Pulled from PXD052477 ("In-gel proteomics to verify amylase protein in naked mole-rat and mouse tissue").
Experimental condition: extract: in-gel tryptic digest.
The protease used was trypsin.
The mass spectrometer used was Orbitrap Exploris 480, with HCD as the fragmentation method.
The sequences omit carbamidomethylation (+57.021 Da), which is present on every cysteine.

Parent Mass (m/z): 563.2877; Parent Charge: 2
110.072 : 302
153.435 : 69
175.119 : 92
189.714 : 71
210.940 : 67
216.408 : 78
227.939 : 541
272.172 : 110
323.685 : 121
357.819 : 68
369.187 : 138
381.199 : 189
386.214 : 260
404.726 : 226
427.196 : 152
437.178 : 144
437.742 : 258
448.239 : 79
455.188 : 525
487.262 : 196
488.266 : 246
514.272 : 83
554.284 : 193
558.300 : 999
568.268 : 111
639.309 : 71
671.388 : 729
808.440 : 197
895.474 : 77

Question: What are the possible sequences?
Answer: (ac)-TSSHIATPGGR
Match probability: 99%

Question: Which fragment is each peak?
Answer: {"558.300": "y(6)", "671.388": "y(7)", "455.188": "b(4)", "110.072": "imm H", "386.214": "y(4)", "404.726": "y(8)++", "808.440": "y(8)", "487.262": "y(5)", "554.284": "parent-H2O++", "427.196": "a(4)", "437.178": "b(4)-H2O", "369.187": "y(4)-NH3", "568.268": "b(5)", "175.119": "y(1)", "448.239": "y(9)++", "895.474": "y(9)", "639.309": "b(6)"}

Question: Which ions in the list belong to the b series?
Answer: b4, b5 and b6.

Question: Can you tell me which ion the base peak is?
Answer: At m/z 558.300: y(6), corresponding to the last 6 residues (ATPGGR), charge 1+.

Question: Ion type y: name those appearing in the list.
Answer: y1, y4, y5, y6, y7, y8 and y9.